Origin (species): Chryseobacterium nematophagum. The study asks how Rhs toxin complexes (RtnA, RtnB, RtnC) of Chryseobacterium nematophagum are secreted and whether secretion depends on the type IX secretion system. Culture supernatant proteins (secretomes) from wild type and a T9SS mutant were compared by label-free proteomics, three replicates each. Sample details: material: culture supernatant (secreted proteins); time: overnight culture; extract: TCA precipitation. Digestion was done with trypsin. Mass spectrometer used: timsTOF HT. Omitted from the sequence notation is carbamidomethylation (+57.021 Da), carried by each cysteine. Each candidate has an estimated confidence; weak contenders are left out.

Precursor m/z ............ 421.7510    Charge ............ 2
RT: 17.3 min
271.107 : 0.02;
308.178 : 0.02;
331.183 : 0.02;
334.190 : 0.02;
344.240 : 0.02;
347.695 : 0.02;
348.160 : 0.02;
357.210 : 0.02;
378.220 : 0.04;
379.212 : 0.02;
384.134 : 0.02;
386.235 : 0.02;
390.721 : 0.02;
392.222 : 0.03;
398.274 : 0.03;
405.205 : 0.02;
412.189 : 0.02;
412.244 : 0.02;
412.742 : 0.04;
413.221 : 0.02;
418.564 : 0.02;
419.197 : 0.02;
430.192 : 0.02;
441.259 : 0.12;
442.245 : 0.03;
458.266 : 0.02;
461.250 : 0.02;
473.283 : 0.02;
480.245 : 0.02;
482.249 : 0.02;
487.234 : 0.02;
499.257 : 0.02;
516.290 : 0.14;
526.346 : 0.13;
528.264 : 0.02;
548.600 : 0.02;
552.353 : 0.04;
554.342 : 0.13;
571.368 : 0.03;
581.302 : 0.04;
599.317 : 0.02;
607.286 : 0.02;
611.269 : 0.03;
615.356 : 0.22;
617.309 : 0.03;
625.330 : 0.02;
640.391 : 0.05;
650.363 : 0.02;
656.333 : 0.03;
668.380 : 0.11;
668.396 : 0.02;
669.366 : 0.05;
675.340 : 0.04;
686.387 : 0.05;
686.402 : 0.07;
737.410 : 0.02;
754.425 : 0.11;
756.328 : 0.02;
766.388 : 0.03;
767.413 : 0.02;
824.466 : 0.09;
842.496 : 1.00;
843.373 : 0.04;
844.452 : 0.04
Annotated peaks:
516.290	y4
615.356	y5 +V
308.178	y5++
386.235	y6++ +R
441.259	b4
554.342	b5 +L
668.380	b6 +N
499.257	y4-NH3
754.425	y6-NH3
650.363	b6-H2O
526.346	a5
640.391	a6
412.742	precursor-H2O++
842.496	precursor
Candidate peptides:
1. ARVNLNR, 99%
Precursor error: -0.9 ppm
Bonds covered: 6 of 6